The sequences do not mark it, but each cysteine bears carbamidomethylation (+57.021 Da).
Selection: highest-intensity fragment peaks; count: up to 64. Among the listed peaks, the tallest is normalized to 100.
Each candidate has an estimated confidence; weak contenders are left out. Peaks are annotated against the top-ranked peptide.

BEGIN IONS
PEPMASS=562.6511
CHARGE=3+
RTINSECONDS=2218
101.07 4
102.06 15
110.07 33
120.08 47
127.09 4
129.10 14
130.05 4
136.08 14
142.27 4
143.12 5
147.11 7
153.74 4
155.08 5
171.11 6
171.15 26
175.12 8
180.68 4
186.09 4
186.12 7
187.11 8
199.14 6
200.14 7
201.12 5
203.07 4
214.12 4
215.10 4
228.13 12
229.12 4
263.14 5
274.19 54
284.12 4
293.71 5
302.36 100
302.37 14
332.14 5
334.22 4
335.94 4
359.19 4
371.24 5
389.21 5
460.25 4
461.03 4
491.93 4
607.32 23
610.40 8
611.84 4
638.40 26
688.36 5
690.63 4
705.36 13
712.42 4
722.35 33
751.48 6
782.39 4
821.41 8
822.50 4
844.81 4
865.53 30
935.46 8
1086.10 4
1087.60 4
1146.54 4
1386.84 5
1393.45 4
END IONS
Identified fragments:
175.12,y1 +R
274.19,y2 +V
389.21,y3 +D
460.25,y4 +A
607.32,y5 +F
722.35,y6 +D
821.41,y7 +V
935.46,y8 +N
371.24,b3 +ITR
186.12,b3^2+
638.40,b6 +PGL
751.48,b7 +I
865.53,b8 +N
610.40,a6
120.08,F immonium
Leading candidate: ITRPGLINVDFADVR
Conf.: 0.99
Chemical formula: C75H124N22O22
Precursor mass error: +3.2 ppm
Explained intensity: 39%
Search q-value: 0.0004
Source protein: Cell division protein FtsZ (ftsZ, A0A2S6EV62)
Location: 203-217
Precursor neutral mass: 1684.931 Da
Order taken from the database: I1-R3, P4-L6

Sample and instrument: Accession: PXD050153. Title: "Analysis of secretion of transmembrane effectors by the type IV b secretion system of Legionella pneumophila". organism=Legionella pneumophila. Digestion: trypsin. Spectra were recorded on Q Exactive using HCD fragmentation.